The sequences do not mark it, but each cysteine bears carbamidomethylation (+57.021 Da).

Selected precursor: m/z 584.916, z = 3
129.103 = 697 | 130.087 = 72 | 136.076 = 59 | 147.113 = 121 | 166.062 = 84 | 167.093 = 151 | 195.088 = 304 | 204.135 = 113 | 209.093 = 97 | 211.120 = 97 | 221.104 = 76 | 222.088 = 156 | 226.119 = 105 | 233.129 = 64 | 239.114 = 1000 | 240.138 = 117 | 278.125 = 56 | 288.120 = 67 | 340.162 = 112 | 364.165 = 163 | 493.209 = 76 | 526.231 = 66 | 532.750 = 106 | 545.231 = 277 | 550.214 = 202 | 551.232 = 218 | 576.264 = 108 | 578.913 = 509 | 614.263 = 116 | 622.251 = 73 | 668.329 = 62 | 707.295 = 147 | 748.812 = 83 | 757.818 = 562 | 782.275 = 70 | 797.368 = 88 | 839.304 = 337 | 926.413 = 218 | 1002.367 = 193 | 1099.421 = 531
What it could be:
- THTGEKPYGCEECGK | 90%
Matched intensity: 74%
Bond coverage: 13 of 14
Measured neutral mass: 1751.726 Da
Order not shown by the fragments: G4-E5
Explained peaks:
y1-H2O	129.103
y1-NH3	130.087
Imm-Y	136.076
y1	147.113
y2	204.135
a2	211.120
b2-H2O	221.104
b2	239.114
int(TGE)	288.120
b3	340.162
y3	364.165
y4	493.209
b5	526.231
y9 2+	550.214
y14 3+	551.232
precursor-H2O 3+	578.913
y10 2+	614.263
y5	622.251
y12 2+	707.295
y13-H2O 2+	748.812
y13 2+	757.818
y6	782.275
y7	839.304
y8	1002.367
y9	1099.421

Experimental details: The sample is from Mus musculus. The digestion used trypsin. Instrument = Q Exactive; fragmentation = HCD.